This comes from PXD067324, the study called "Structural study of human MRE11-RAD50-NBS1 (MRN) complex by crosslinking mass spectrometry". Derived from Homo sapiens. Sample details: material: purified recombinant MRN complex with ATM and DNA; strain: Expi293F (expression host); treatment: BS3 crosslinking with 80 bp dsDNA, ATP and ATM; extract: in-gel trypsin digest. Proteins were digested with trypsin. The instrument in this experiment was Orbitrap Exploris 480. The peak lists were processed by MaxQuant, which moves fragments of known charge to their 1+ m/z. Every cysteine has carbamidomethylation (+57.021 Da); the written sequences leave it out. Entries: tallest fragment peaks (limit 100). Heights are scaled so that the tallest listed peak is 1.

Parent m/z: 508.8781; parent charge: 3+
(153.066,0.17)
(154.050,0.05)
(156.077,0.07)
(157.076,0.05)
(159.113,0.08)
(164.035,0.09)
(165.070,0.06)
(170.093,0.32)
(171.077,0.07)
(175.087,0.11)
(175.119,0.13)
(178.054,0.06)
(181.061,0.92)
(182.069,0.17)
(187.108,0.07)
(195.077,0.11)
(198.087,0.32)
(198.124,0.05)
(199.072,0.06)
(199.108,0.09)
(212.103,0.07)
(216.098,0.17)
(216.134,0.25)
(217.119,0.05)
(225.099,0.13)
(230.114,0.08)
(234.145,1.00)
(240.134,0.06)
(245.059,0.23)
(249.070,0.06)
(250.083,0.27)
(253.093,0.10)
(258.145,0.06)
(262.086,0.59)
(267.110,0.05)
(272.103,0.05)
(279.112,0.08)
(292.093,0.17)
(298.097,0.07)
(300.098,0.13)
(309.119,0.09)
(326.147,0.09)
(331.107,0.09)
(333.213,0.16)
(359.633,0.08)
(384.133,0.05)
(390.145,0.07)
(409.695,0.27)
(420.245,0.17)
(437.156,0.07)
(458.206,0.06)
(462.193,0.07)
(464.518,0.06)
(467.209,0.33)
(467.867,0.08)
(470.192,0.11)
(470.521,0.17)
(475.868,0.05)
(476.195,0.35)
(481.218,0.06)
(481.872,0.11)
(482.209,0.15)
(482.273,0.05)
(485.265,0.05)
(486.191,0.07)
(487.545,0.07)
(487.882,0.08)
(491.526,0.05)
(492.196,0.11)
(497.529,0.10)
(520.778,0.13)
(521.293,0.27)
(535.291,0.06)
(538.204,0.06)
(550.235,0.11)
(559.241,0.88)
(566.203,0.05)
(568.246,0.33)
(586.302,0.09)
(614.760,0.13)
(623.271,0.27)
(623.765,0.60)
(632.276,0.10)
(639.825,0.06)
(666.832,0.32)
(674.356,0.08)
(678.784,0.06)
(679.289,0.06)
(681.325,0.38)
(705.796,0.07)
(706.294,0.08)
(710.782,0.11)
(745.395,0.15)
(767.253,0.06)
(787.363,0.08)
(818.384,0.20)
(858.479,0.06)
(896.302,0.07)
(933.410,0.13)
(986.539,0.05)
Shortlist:
1) NM[Oxidation]QW[Oxidation]DHCTSVSK (0.90)
PTMs: oxidation on M2 and oxidation on W4
Chemical formula: C61H93N19O23S2
Matched intensity: 50%
Bond coverage: 10 of 11
Observed mass: 1523.612 Da
Stretches of unproven order: S11-K12
Annotation:
234.145  y2
559.241  y9-H2O^2
623.765  y10-NH3^2
262.086  b2
681.325  y6
467.209  y8^2
568.246  y9^2
198.087  b2-CH4SO
409.695  y7^2
623.271  y10-H2O^2
521.293  y5
216.134  y2-H2O
245.059  b2-NH3
818.384  y7
420.245  y4
333.213  y3
933.410  y8
225.099  DH-CO internal
253.093  DH internal
632.276  y10^2
326.147  b3-CH4SO
487.882  prec-CH4SO^3 M+1
706.294  y11^2 M+1
159.113  SV-CO internal
705.796  y11^2
487.545  prec-CH4SO^3
298.097  HC internal
187.108  SV internal
390.145  b3
458.206  y8-H2O^2
217.119  y2-NH3